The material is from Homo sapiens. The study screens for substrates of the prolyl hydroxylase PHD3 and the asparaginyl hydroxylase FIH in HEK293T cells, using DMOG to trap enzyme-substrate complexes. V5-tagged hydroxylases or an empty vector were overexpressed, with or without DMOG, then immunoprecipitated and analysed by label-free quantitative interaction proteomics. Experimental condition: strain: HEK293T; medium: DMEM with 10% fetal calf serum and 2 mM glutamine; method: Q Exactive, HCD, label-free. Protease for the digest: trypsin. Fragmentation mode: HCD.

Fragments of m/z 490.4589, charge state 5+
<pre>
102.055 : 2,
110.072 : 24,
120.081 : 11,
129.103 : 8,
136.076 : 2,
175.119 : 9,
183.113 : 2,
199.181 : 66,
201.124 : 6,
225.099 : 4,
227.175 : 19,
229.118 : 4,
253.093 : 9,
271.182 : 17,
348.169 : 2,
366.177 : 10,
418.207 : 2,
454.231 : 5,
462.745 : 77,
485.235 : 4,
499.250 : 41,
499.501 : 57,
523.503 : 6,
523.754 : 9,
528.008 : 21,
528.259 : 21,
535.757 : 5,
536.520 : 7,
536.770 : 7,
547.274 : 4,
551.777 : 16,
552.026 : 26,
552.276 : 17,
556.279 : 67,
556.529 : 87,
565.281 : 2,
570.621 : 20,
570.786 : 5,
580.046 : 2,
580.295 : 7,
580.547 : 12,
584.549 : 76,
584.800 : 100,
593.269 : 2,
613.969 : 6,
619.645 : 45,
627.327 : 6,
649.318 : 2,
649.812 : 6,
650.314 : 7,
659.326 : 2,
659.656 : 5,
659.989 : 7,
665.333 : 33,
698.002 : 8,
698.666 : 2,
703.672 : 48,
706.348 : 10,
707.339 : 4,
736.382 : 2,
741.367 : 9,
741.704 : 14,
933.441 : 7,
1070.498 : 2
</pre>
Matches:
1. ILLDHFANRDITDHMDRLPR, very strong
Modifications: none | Formula: C106H170N34O31S | Calculated mass: 2447.2492 Da | Intensity explained: 37% | Cleavages seen: 10 of 19 | Organism: Homo sapiens | Stretches of unproven order: A7-N8, R9-D10, T12-D16, R17-P19
Peak assignments:
<pre>
102.055 : 2 = ?,
110.072 : 24 = H immonium,
120.081 : 11 = F immonium,
129.103 : 8 = ?,
136.076 : 2 = ?,
175.119 : 9 = y1,
183.113 : 2 = ?,
199.181 : 66 = a2,
201.124 : 6 = ?,
225.099 : 4 = ?,
227.175 : 19 = b2,
229.118 : 4 = ?,
253.093 : 9 = ?,
271.182 : 17 = y4^2,
348.169 : 2 = ?,
366.177 : 10 = internal LDH,
418.207 : 2 = ?,
454.231 : 5 = ?,
462.745 : 77 = b8^2,
485.235 : 4 = ?,
499.250 : 41 = ?,
499.501 : 57 = ?,
523.503 : 6 = ?,
523.754 : 9 = ?,
528.008 : 21 = ?,
528.259 : 21 = ?,
535.757 : 5 = ?,
536.520 : 7 = ?,
536.770 : 7 = ?,
547.274 : 4 = ?,
551.777 : 16 = ?,
552.026 : 26 = ?,
552.276 : 17 = ?,
556.279 : 67 = ?,
556.529 : 87 = ?,
565.281 : 2 = ?,
570.621 : 20 = y14^3,
570.786 : 5 = y9^2,
580.046 : 2 = ?,
580.295 : 7 = ?,
580.547 : 12 = ?,
584.549 : 76 = ?,
584.800 : 100 = ?,
593.269 : 2 = ?,
613.969 : 6 = ?,
619.645 : 45 = y15^3,
627.327 : 6 = y10^2,
649.318 : 2 = ?,
649.812 : 6 = ?,
650.314 : 7 = ?,
659.326 : 2 = ?,
659.656 : 5 = ?,
659.989 : 7 = ?,
665.333 : 33 = y16^3,
698.002 : 8 = ?,
698.666 : 2 = ?,
703.672 : 48 = y17^3,
706.348 : 10 = ?,
707.339 : 4 = ?,
736.382 : 2 = ?,
741.367 : 9 = y18^3,
741.704 : 14 = y18^3 isotope,
933.441 : 7 = ?,
1070.498 : 2 = ?
</pre>